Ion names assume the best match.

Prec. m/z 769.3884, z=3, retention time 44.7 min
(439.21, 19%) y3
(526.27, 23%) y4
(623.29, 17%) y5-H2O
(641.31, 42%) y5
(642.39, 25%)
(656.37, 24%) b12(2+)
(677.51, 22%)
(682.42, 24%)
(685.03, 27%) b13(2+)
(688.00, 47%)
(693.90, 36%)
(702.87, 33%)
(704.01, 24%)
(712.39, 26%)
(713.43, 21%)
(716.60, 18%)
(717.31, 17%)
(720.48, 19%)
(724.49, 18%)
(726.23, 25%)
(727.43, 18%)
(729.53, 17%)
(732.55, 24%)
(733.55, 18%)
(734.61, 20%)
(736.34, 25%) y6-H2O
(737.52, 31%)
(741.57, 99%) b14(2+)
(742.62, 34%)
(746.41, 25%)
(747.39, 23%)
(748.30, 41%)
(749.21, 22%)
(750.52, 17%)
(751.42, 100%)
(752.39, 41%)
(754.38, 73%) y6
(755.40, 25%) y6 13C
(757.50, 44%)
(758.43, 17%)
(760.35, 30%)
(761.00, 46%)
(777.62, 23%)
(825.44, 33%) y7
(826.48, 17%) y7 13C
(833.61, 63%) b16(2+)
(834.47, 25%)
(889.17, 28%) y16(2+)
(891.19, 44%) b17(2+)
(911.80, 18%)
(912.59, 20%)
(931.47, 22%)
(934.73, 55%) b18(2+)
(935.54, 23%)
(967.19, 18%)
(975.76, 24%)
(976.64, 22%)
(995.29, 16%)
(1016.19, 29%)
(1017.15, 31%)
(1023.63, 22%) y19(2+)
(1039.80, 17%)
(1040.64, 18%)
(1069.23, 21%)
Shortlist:
- MEVAVPVKQEAEGLALDSPWH	99%
Modifications: none
Monoisotopic mass: 2305.1413 Da
Cleavages seen: 9 of 20
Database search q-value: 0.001
Measured neutral mass: 2305.143 Da
Stretches of unproven order: M1-E2, V3-V5, P6-E12, P19-H21

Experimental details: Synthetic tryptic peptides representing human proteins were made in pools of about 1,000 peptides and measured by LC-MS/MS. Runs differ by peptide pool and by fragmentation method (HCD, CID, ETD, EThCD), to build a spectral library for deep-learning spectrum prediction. Recorded for this sample: run type: standard; material: synthetic tryptic peptide pool. How were the spectra acquired? On Orbitrap Fusion ETD, using CID. Expect fragment mass errors of up to 0.5 m/z. Sample: chemically synthesised peptides.